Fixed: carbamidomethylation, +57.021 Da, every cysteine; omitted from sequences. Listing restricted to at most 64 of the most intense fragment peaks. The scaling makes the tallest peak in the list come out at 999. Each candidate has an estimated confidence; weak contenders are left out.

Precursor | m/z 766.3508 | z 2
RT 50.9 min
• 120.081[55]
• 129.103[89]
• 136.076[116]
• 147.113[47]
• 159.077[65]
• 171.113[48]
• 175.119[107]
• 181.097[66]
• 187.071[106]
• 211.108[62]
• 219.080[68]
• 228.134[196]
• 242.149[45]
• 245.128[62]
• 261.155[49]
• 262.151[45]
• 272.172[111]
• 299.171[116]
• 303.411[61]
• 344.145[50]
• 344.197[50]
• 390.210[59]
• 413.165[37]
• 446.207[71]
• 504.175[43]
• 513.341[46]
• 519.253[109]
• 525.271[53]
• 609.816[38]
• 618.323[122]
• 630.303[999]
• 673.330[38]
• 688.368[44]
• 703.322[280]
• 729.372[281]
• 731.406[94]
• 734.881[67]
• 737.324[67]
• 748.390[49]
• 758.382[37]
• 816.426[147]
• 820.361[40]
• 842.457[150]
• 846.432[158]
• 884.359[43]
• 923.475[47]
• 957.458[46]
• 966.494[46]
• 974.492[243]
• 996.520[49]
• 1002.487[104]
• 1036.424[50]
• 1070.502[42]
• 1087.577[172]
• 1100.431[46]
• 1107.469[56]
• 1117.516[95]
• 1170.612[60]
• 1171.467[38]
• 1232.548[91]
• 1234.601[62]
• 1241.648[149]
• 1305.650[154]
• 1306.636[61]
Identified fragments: y_1+ = 175.119, y_2+ = 272.172, y_5+ = 630.303, y_6+ = 729.372, y_7+ = 842.457, y_8+ = 1002.487, y_9+ = 1117.516, y_10+ = 1232.548, b_2+ = 187.071, a_2+ = 159.077, int. LDD = 344.145, int. LDDC = 504.175
Peptide matches: {"GELDDCIVPCTPR": "very strong, 99%"}
PTMs: only the fixed ones; Chemical formula: C62H102N18O23S2; Monoisotopic mass: 1530.6807 Da; Precursor mass error: +4.2 ppm; Bond coverage: 9 of 12; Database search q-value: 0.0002
Probable second peptide in the scan: VQAM[Oxidation]IQDIVEQSR (2+), giving b_2+ = 228.134, y_2+ = 262.151, b_3+ = 299.171, y_3+ = 390.210, b_4+ = 446.207, y_4+ = 519.253, y_5+ = 618.323, y_6+ = 731.406, y_7+ = 846.432, y_8+ = 974.492, y_9+ = 1087.577, y_11+ = 1305.650

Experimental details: The specimen is from Stylophora pistillata. The sample: material: whole body tissue; treatment: seawater pCO2 ~480 ppm (control); time: 62 days; medium: seawater at 28 C; method: Q Exactive HF, label-free. The digest was prepared with trypsin. The spectra were recorded with HCD fragmentation.